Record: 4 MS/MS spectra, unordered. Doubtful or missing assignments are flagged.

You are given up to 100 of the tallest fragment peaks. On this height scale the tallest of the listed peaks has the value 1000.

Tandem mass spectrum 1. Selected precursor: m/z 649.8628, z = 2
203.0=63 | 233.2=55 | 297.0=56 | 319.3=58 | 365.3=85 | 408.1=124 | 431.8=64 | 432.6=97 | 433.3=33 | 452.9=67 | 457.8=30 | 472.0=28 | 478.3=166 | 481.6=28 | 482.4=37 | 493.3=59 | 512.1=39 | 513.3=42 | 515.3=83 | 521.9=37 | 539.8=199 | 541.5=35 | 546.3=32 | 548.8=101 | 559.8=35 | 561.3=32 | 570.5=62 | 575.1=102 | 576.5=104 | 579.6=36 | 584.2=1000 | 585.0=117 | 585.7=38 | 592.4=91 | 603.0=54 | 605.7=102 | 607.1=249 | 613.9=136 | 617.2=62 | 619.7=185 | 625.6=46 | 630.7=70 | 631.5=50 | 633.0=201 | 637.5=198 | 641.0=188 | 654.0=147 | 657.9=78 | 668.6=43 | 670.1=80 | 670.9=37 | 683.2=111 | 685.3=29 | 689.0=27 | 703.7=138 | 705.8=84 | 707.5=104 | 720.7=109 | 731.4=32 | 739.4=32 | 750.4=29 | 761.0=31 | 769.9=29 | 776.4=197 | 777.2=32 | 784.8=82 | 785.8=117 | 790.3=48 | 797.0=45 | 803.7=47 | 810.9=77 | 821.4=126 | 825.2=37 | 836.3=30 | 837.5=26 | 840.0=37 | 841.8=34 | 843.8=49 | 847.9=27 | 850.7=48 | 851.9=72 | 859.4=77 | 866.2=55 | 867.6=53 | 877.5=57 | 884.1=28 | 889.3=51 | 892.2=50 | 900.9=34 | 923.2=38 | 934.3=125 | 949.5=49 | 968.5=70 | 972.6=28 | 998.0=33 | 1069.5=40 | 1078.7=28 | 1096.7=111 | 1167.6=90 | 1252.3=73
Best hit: VPPAINQFTQAL (99%)
Bonds covered: 7 of 11 | Taxon: Homo sapiens | Precursor neutral mass: 1297.711 Da
Assignments: 203.0 y2 | 365.3 b4 | 478.3 b5 | 561.3 y5-H2O | 592.4 b6 | 641.0 prec-H2O(2+) | 707.5 y6 | 821.4 y7 | 867.6 b8 | 934.3 y8 | 968.5 b9 | 1078.7 b10-H2O | 1096.7 b10 | 1167.6 b11

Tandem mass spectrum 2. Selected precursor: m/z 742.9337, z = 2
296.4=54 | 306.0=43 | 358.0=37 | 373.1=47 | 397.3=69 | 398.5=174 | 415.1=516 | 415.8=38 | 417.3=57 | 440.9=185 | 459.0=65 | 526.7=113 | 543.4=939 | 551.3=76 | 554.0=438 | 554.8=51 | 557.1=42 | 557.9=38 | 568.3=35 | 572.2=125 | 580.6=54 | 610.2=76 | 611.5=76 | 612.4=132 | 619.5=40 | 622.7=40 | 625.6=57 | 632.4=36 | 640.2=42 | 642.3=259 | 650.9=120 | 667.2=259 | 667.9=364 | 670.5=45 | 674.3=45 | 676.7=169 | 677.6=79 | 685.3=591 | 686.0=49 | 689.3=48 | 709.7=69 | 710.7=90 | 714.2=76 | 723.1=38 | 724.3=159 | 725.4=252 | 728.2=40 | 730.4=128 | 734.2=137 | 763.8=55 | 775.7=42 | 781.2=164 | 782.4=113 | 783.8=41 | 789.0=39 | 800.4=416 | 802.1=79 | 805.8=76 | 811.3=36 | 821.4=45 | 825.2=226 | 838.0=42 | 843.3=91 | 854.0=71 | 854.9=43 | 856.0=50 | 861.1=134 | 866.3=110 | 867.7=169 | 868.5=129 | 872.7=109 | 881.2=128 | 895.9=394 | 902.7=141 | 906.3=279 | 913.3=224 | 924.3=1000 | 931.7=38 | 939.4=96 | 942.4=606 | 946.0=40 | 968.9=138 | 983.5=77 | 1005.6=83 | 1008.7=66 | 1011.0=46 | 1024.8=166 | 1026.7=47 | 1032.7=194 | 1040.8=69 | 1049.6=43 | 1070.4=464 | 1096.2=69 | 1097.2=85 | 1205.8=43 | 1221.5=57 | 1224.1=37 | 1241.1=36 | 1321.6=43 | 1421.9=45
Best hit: MLITILGTVKPNAN (99%)
Bonds covered: 7 of 13 | Taxon: Homo sapiens | Precursor neutral mass: 1483.853 Da
Assignments: 358.0 b3 | 415.1 y4 | 459.0 b4 | 543.4 y5 | 554.0 b5-H2O | 572.2 b5 | 642.3 y6 | 667.2 b6-H2O | 685.3 b6 | 724.3 b7-H2O | 800.4 y8 | 843.3 b8 | 913.3 y9 | 924.3 b9-H2O | 942.4 b9 | 1070.4 b10

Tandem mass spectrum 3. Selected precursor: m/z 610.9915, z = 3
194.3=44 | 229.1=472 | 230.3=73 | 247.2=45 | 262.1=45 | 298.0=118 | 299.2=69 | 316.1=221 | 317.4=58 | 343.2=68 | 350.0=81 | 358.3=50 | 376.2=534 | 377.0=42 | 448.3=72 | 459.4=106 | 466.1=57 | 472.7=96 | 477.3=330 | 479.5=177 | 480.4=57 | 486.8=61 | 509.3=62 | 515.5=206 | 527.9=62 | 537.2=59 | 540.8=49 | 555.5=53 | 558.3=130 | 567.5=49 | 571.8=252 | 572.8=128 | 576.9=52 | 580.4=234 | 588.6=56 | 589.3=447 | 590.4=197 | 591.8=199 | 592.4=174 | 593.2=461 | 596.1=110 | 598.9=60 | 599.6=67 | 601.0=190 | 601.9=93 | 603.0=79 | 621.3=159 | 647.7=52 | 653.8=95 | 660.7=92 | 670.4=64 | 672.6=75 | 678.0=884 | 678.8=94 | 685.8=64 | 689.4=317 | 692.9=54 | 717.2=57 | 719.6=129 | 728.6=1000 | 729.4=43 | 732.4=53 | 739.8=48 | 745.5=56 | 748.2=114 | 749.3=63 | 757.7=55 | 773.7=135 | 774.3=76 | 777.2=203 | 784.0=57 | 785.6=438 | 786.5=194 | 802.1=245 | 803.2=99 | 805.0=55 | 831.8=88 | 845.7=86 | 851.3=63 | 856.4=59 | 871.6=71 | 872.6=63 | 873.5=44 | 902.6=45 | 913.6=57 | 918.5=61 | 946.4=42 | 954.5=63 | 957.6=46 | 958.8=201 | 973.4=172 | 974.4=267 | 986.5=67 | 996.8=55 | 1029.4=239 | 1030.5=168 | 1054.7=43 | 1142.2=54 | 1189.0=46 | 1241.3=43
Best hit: no reliable match
Precursor neutral mass: 1829.953 Da

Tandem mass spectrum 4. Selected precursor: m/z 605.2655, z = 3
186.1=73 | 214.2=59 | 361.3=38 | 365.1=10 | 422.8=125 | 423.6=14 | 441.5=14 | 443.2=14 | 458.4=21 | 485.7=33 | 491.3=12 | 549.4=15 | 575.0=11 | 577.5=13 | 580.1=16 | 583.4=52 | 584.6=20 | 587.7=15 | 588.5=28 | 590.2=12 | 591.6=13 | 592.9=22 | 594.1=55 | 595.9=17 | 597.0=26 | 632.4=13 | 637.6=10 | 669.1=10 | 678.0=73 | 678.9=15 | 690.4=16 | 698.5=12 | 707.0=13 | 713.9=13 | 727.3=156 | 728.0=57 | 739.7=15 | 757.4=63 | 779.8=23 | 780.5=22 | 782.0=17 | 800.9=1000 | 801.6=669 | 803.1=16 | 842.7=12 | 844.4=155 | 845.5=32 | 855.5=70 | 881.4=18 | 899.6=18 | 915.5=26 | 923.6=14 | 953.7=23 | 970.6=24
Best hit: NVFVEFYAPWC[+71.0371]GHC[+71.0371] (85%)
Taxon: Homo sapiens | Precursor neutral mass: 1812.775 Da
Assignments: 214.2 b2 | 361.3 b3 | 422.8 y6(2+) | 458.4 y7(2+) | 485.7 b8(2+) | 678.0 y10(2+) | 727.3 y11(2+) | 800.9 y12(2+) | 844.4 y6 | 845.5 y6 iso1 | 915.5 y7 | 970.6 b8

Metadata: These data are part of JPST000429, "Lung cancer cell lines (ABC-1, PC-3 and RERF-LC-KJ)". The specimen is from Homo sapiens. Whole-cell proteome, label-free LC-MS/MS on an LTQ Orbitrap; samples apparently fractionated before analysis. Protein cleavage by trypsin. Peptides were fragmented with CID and the spectra were recorded on LTQ Orbitrap. Fragments were measured at unit resolution, so match them within 0.5 m/z.